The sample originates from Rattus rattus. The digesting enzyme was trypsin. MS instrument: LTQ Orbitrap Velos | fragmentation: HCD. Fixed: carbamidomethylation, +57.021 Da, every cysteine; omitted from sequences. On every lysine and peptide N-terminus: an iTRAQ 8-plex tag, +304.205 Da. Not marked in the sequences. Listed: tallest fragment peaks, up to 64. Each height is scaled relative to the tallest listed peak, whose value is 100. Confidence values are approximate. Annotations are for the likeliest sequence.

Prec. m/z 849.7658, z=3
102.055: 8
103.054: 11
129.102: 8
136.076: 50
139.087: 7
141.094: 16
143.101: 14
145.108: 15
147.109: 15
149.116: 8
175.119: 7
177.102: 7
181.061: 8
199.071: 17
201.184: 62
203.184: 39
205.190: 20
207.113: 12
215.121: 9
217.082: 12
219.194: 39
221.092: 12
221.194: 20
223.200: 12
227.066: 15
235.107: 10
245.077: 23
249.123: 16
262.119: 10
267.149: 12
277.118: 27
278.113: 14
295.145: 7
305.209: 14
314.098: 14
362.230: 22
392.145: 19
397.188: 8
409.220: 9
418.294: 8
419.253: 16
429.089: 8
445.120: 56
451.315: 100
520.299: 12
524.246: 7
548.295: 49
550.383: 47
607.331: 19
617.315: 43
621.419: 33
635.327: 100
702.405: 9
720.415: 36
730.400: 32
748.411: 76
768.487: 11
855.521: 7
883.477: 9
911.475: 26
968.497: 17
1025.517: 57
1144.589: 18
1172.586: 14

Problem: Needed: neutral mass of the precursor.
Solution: The neutral mass is 2546.276 Da, from (m/z − 1.00728) × 3.

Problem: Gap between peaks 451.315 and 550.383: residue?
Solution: Gap 99.068: valine (V), residue mass 99.068.

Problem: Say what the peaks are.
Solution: 451.32 y(1); 550.38 y(2); 621.42 y(3); 768.49 y(4); 855.52 y(5); 362.23 b(1); 419.25 b(2); 548.30 b(3); 635.33 b(4); 748.41 b(5); 911.48 b(6); 968.50 b(7); 1025.52 b(8); 1172.59 b(9); 617.32 b(4)-H2O; 730.40 b(5)-H2O; 520.30 a(3); 607.33 a(4); 720.42 a(5); 883.48 a(6); 1144.59 a(9); 199.07 int ES-H2O; 207.11 int SF-CO; 217.08 int ES; 221.09 int YG; 227.07 int ED-H2O; 235.11 int SF; 245.08 int ED; 249.12 int FE-CO; 262.12 int GGF; 267.15 int FF-CO; 277.12 int FE; 278.11 int YGG; 295.15 int FF; 392.15 int FED; 102.06 E immonium; 136.08 Y immonium; 305.21 tag ion

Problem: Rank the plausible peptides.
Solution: GGESIYGGFFEDESFAVK, 99%

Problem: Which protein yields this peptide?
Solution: Peptidyl-prolyl cis-trans isomerase G (Ppig, O55035, Rattus norvegicus), residues 86 to 103.

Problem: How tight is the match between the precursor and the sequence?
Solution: Compared with the calculated m/z (849.7670), the error amounts to -1.4 ppm.